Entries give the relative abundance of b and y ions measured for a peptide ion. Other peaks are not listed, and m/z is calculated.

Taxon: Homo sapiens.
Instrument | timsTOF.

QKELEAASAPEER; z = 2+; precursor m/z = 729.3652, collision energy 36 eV
386.203(999) b3 / 530.257(707) y4 / 601.294(671) y5 / 688.326(678) y6 / 699.367(613) b6 /
759.363(233) y7 / 830.400(416) y8 / 959.443(576) y9 / 1072.527(489) y10

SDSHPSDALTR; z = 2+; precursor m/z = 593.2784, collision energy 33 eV
389.251(96) y3 / 427.157(293) b4 / 460.288(586) y4 / 575.315(251) y5 / 662.347(262) y6 /
726.269(200) b7 / 759.400(999) y7 / 797.306(417) b8

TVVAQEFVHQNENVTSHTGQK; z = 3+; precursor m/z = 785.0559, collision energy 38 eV
275.171(172) y2 / 300.192(611) b3 / 371.229(381) b4 / 429.227(726) y8^2 / 433.241(251) y4 /
499.287(345) b5 / 570.296(819) b10^2 / 570.299(439) y5 / 657.331(510) y6 / 691.839(481) b12^2 /
740.350(539) y13^2 / 758.379(194) y7 / 789.885(309) y14^2 / 857.448(352) y8 / 863.419(453) y15^2 /
927.940(510) y16^2 / 971.490(453) y9 / 991.969(999) y17^2 / 1027.488(554) y18^2 / 1077.022(431) y19^2 /
1126.556(79) y20^2 / 1214.576(424) y11

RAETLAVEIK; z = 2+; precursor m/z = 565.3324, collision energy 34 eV
357.188(715) b3 / 389.239(231) y3 / 458.236(347) b4 / 488.308(558) y4 / 571.320(999) b5 /
642.357(536) b6 / 741.425(957) b7 / 870.468(526) b8 / 983.552(757) b9

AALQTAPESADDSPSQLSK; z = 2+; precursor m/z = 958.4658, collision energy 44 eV
347.229(749) y3 / 485.272(571) b5 / 556.309(797) b6 / 659.372(999) y6 / 746.404(630) y7 /
869.436(701) b9 / 976.458(809) y9 / 1047.495(262) y10 / 1134.527(619) y11 / 1170.527(547) b12 /
1263.570(309) y12 / 1360.623(571) y13

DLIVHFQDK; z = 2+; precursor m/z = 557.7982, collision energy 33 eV
537.267(999) y4 / 578.330(948) b5 / 674.326(435) y5 / 725.398(602) b6 / 773.394(512) y6 /
853.457(538) b7

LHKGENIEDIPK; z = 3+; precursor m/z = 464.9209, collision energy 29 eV
244.166(875) y2 / 251.150(566) b2 / 357.250(239) y3 / 436.267(451) b4 / 472.277(752) y4 /
518.757(831) b9^2 / 565.309(530) b5 / 575.299(796) b10^2 / 601.319(637) y5 / 640.336(495) y11^2 /
679.352(265) b6 / 714.403(539) y6 / 921.479(362) b8 / 1014.510(999) y9 / 1036.506(248) b9

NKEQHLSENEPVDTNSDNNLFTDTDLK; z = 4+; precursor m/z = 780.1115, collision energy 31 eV
605.278(296) b10^2 / 637.305(548) b5 / 653.805(414) b11^2 / 692.346(688) y6 / 703.339(932) b12^2 /
839.415(274) y7 / 969.427(999) b17^2 / 1140.012(333) b20^2 / 1141.009(599) y20^2

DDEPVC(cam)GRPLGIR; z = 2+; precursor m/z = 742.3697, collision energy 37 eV
231.061(999) b2 / 288.203(979) y2 / 345.224(514) y3 / 360.104(465) b3 / 555.361(129) y5 /
768.484(930) y7 / 929.378(406) b8 / 1309.620(663) b12

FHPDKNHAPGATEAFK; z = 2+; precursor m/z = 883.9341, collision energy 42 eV
739.352(414) b6 / 820.420(370) y8 / 876.411(999) b7 / 891.457(363) y9 / 947.448(466) b8

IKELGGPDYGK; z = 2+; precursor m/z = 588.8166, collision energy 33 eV
367.198(567) y3 / 371.229(328) b3 / 484.313(503) b4 / 579.277(503) y5 / 636.299(567) y6 /
693.320(727) y7 / 806.404(999) y8 / 810.436(368) b8 / 935.447(536) y9 / 973.499(336) b9 /
1030.520(360) b10 / 1063.542(376) y10

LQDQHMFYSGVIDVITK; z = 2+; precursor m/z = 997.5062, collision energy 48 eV
242.150(455) b2 / 248.160(999) y2 / 357.177(640) b3 / 361.245(269) y3 / 460.313(577) y4 /
575.340(250) y5 / 622.294(384) b5 / 688.424(327) y6 / 753.335(301) b6 / 844.514(397) y8 /
900.403(602) b7 / 931.546(698) y9 / 1063.467(179) b8 / 1094.609(826) y10 / 1241.678(365) y11 /
1509.777(224) y13 / 1633.768(58) b14

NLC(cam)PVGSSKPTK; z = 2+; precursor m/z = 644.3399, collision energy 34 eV
345.213(247) y3 / 388.165(875) b3 / 647.372(580) y6 / 704.394(428) y7 / 803.462(590) y8 /
900.515(999) y9 / 1060.546(114) y10